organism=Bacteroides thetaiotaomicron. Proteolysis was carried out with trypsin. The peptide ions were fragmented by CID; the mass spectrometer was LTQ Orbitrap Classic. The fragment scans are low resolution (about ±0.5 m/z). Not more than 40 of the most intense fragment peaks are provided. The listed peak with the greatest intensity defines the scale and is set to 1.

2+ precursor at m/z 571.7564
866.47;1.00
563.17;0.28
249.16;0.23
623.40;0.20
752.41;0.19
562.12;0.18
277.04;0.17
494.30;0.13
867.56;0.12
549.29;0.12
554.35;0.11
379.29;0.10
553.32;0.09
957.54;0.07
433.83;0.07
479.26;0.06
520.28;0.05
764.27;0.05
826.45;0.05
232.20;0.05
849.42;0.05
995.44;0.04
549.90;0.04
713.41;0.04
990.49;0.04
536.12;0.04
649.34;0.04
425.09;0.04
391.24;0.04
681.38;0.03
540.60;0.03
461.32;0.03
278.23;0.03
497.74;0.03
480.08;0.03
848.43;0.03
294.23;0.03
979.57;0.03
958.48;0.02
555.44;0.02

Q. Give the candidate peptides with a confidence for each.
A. YLNEEDFGR
Reliability: 99%

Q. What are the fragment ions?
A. y2 232.20, a2 249.16, b2 277.04, y3 379.29, b3 391.24, y7++ 433.83, y4 494.30, b4 520.28, y5 623.40, b5 649.34, y6 752.41, b6 764.27, y7-H2O 848.43, y7-NH3 849.42, y7 866.47, y7 iso1 867.56, y8 979.57

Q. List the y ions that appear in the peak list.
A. y2, y3, y4, y5, y6, y7 and y8.

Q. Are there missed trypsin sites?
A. None present.

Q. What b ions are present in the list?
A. b2, b3, b4, b5 and b6.